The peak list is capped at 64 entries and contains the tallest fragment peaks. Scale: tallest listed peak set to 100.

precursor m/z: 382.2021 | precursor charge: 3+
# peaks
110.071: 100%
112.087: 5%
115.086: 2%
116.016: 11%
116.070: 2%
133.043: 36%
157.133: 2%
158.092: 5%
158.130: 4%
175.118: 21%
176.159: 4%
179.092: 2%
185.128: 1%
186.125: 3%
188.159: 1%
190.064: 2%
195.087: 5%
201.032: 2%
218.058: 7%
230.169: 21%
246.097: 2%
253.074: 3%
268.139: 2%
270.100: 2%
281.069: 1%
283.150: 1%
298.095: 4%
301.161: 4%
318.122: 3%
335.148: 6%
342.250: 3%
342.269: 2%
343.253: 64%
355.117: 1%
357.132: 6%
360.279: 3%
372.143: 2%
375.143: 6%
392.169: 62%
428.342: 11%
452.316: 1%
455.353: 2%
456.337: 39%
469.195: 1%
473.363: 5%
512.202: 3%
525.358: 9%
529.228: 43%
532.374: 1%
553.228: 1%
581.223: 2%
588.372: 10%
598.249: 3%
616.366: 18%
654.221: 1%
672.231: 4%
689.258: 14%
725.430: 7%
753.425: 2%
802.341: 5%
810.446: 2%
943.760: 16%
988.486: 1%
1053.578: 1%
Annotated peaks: y1 175.118, y2 335.148, y3 392.169, y4 529.228, y5 689.258, y6 802.341, b1 343.253, b2 456.337, b3 616.366, b4 753.425, b5 810.446, y1-NH3 158.092, y2-NH3 318.122, y3-NH3 375.143, y4-NH3 512.202, y5-NH3 672.231, a2 428.342, a3 588.372, a4 725.430, int GC(cam)-CO 190.064, int HG 195.087, int GC(cam) 218.058, int C(cam)H-CO 270.100, int C(cam)H 298.095, int C(cam)HG 355.117, imm H 110.071, imm R-NH3 112.087, imm C(cam) 133.043, cleaved tag 230.169
Leading candidate: (tmt)-LIC(cam)HGC(cam)R (confident, 99%)
PTMs: a TMT 6/10/11-plex tag on the N-terminus, carbamidomethylation on C3 and carbamidomethylation on C6
Formula: C44[13C]4H82N15[15N]O12S2
Share of listed intensity explained: 83%
Bonds covered: 6 of 6
Neutral mass: 1143.584 Da
Residues the ladder does not order: none

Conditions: Organism of origin: Nematostella vectensis. Experimental condition: material: decellularized mesoglea (extracellular matrix). Proteins were cut into peptides with trypsin. Instrument = Q Exactive.